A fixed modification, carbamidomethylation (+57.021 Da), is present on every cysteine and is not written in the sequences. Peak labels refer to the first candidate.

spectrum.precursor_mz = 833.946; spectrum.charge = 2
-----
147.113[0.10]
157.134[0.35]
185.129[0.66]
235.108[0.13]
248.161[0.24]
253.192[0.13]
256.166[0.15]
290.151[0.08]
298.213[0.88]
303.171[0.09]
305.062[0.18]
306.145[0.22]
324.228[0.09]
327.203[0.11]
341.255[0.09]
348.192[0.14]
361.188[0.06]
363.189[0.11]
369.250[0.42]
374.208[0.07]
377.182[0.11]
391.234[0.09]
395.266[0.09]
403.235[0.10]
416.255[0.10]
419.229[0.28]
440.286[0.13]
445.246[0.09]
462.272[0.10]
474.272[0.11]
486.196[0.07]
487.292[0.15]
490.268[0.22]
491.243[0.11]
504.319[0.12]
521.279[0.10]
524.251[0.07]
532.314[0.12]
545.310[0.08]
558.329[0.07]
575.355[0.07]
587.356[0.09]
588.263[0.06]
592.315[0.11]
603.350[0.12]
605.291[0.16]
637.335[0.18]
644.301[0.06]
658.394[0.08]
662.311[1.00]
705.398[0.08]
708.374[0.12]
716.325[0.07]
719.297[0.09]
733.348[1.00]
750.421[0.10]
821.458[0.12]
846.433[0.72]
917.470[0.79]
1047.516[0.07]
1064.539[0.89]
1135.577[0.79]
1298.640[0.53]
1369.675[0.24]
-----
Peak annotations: y6 (662.311); y7 (733.348); y10 (1064.539); b3 (298.213); y9 (917.470); y11 (1135.577); y8 (846.433); b2 (185.129); y12 (1298.640); b4 (369.250); a2 (157.134); int LAYA (419.229); y2 (248.161); y13 (1369.675); int AYA (306.145); y5 (605.291); int ALA (256.166); int LAY (348.192); int AY (235.108); b8 (821.458); b6 (603.350); b5 (532.314); a5 (504.319); y4 (491.243); y3 (363.189); int AFAL (403.235); b7 (750.421); y1 (147.113); a4 (341.255); int AFA (290.151); y10-NH3 (1047.516); y7-NH3 (716.325); a6 (575.355); y6-H2O (644.301); y5-NH3 (588.263)
First choice: ALLAYAFALAGNQDTK
Probability correct: 0.99
Modified residues: none
Formula: C76H119N19O23
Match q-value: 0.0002
From protein: Alpha-2-macroglobulin-P (A2m, Q6GQT1)
Taxon: Mus musculus

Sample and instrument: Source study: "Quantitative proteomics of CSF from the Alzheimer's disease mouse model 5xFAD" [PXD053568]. Derived from Mus musculus. Sample conditions: material: cerebrospinal fluid. The enzyme used for digestion was trypsin. Spectra from Q Exactive HF, fragmentation method HCD.